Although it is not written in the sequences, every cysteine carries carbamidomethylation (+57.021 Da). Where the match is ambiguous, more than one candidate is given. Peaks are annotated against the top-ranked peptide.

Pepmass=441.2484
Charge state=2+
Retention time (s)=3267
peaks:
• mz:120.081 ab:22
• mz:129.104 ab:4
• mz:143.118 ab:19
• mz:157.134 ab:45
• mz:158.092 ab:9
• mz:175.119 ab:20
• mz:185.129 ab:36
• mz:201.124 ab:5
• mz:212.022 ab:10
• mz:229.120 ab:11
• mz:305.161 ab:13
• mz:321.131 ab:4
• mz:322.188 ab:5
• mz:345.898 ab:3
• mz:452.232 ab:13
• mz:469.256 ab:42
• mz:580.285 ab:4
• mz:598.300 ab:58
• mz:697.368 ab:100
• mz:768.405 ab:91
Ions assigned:
y5: 697.368
y6: 768.405
y4: 598.300
a2: 157.134
y3: 469.256
b2: 185.129
imm. F: 120.081
y1: 175.119
y3-NH3: 452.232
y2-NH3: 305.161
int(VE): 229.120
y1-NH3: 158.092
int(VE-CO): 201.124
y2: 322.188
y4-H2O: 580.285
Leading candidate: IAVEFFR
How sure: 0.99
Alternatives: none close
Modified residues: none
Formula: C43H64N10O10
Precursor error: +1.8 ppm
Share of listed intensity explained: 92%
Cleavages seen: 6 of 6
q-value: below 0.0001
From protein: Phosphatidylglycerol--prolipoprotein diacylglyceryl transferase (lgt, Q57BY9)
Order taken from the database: none

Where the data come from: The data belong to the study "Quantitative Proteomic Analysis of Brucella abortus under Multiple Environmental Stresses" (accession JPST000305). Species of origin: Brucella abortus. Experimental condition: strain: 104-M; material: cells. Proteolysis: trypsin. The spectra were recorded on Q Exactive.